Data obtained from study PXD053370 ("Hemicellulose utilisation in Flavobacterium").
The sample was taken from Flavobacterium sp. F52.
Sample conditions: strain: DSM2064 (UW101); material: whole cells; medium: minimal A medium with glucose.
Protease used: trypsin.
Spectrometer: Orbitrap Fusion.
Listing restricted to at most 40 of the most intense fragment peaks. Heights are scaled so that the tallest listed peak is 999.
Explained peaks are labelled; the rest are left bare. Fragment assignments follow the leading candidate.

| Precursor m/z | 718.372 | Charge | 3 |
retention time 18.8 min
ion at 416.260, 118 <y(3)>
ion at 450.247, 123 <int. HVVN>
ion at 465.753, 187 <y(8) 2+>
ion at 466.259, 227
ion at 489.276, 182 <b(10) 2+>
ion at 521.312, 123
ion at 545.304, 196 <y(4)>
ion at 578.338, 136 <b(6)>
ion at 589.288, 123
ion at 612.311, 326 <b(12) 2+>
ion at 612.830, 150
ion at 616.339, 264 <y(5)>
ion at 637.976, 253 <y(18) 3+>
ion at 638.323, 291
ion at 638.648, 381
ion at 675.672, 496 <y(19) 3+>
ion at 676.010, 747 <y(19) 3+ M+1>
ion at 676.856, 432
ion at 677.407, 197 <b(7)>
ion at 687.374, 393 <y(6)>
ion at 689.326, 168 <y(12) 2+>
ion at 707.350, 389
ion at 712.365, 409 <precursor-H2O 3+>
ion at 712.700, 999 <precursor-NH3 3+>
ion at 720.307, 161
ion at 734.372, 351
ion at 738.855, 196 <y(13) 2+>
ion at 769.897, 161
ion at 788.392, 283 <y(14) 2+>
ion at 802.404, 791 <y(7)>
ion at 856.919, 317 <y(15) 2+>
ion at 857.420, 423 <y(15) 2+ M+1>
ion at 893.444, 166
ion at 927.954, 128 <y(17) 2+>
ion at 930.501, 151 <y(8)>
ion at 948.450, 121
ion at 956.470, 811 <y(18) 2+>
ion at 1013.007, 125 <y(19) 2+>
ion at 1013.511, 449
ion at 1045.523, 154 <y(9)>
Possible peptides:
* KLGAAHVVNSMDKDAAEQIR	high
Intensity explained: 71%; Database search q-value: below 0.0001; Residues the ladder does not order: N9-S10, Q18-R20